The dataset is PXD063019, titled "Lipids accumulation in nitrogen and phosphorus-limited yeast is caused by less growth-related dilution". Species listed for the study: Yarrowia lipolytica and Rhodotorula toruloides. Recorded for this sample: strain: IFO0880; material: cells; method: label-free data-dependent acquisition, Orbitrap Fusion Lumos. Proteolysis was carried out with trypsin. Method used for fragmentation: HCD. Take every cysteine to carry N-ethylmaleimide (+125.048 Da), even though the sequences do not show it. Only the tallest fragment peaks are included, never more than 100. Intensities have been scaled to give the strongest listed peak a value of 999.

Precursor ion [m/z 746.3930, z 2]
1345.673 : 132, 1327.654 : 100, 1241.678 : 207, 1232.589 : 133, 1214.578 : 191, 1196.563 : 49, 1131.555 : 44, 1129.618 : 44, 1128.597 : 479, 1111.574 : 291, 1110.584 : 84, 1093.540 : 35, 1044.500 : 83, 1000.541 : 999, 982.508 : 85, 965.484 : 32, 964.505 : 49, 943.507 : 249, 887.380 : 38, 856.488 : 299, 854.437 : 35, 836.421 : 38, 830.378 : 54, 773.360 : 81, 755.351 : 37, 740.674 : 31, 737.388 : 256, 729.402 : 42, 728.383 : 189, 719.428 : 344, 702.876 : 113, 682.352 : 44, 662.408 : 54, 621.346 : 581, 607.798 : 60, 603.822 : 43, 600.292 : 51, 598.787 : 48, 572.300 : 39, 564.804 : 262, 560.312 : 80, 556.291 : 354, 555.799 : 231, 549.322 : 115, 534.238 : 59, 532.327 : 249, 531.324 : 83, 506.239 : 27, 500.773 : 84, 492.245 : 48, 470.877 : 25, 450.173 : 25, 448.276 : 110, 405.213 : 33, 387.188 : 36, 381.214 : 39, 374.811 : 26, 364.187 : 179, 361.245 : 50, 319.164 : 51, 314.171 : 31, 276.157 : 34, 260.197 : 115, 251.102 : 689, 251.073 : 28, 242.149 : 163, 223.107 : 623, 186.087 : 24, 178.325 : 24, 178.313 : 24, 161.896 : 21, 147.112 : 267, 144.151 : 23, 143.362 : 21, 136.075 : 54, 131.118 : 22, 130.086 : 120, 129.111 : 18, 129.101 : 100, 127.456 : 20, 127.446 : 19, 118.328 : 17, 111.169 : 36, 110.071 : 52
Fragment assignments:
ion	m/z
y_10	1000.541
b_2	251.102
a_2	223.107
y_12++	621.346
y_11	1128.597
y_11-NH3++	556.291
y_7	719.428
y_8	856.488
y_11-NH3	1111.574
y_1	147.112
y_11++	564.804
parent-H2O++	737.388
y_11-H2O++	555.799
y_12	1241.678
b_12-H2O	1214.578
b_3	364.187
internal-IQ	242.149
b_12	1232.589
b_13	1345.673
y_1-NH3	130.086
y_5	549.322
y_2	260.197
y_13++	702.876
y_4	448.276
b_13-H2O	1327.654
y_1-H2O	129.101
y_10++	500.773
y_11-H2O	1110.584
b_10	1044.500
b_7	773.360
b_12-H2O++	607.798
immonium Y	136.075
b_8	830.378
y_6	662.408
immonium H	110.071
y_3	361.245
b_4	492.245
b_7-H2O	755.351
internal-YIQ	405.213
internal-QG	186.087
Proposed sequence: SYIQGSHGLTSTIK, probability 99%
Share of listed intensity explained: 79% | Backbone bonds with an ion: 12 of 13 | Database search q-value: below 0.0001 | Cleavage: one end was not made by the enzyme | Stretches of unproven order: G5-S6